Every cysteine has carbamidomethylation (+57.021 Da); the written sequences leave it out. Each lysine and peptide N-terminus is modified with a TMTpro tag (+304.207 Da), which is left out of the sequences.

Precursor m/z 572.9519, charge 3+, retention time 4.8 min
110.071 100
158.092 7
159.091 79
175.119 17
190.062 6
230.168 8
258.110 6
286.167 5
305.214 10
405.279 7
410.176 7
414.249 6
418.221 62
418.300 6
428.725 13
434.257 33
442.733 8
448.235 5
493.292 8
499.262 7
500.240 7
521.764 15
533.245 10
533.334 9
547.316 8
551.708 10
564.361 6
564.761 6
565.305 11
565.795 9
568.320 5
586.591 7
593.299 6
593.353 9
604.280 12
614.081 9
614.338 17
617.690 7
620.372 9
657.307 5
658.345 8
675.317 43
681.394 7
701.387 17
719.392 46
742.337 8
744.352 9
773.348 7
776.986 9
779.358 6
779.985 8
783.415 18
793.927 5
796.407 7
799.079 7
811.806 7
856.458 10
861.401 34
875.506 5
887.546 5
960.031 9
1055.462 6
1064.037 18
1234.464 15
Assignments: 175.119 -> y1, 418.221 -> y3, 533.245 -> y4, 604.280 -> y5, 675.317 -> y6, 861.401 -> y7, 434.257 -> b1, 533.334 -> b2, 719.392 -> b4, 856.458 -> b5, 428.725 -> b5²⁺, 521.764 -> b6²⁺, 158.092 -> y1-NH3, 657.307 -> y6-H2O, 701.387 -> b4-H2O, 258.110 -> int(AAD), 110.071 -> H immonium, 159.091 -> W immonium, 305.214 -> whole tag
Assignment: EVADHWAADGWR
Certainty: near certain, 99%
Also possible: none in contention
Molecular formula: C71[13C]7H110N20[15N]2O22
Share of listed intensity explained: 59%
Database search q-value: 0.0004
Order taken from the database: A3-D4, G10-W11

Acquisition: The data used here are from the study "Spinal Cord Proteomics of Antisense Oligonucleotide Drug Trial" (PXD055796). The biological material was derived from Homo sapiens. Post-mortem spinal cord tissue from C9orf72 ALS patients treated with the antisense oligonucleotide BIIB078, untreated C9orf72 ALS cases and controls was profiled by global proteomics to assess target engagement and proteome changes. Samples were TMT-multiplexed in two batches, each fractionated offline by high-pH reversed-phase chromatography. The sample: run type: fraction series; material: spinal cord tissue; extract: high-pH reversed-phase peptide fraction; fraction: 54. Proteins were proteolysed with trypsin. Recorded with HCD fragmentation (instrument: Orbitrap Astral).